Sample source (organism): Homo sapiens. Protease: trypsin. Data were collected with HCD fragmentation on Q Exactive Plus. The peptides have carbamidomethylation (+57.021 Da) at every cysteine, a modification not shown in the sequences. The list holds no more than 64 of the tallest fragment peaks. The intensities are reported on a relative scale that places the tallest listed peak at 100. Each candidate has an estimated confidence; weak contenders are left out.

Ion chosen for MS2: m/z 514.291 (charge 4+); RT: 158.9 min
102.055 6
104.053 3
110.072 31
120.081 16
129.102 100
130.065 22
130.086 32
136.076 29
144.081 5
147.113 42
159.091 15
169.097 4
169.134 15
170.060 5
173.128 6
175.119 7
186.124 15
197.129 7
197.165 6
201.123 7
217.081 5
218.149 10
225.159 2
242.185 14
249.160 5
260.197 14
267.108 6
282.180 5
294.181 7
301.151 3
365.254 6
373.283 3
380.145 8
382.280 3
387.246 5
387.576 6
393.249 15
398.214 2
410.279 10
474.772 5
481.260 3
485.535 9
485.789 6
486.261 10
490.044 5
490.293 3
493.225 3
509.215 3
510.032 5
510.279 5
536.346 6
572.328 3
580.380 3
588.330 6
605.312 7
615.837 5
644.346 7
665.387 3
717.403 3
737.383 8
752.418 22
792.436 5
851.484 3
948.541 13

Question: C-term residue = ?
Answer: The residue is lysine (K).

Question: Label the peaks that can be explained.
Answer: 147.11 y1 +K, 260.20 y2 +I, 373.28 y3 +I, 536.35 y4 +Y, 665.39 y5 +E, 752.42 y6 +S, 851.48 y7 +V, 948.54 y8 +P, 474.77 y8^2, 717.40 y13^2, 242.19 b2 +KL, 129.10 y1-18, 130.09 y1-17, 615.84 y11-18^2, 225.16 b2-17, 410.28 b4-98, 580.38 b6-98, 792.44 b15-98^2, 510.03 parent-17^4, 301.15 internal-GKD, 380.15 internal-SEY, 102.06 Imm-E, 136.08 Imm-Y, 510.28 parent-17^4 13C

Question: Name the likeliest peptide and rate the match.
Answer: KLS(ph)VLGKDGKPVSEYIIK (99%)

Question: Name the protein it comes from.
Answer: Biorientation of chromosomes in cell division protein 1-like 1 (BOD1L1, Q8NFC6), residues 798 to 815.

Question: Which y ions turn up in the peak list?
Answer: y1, y2, y3, y4, y5, y6, y7, y8 and y13.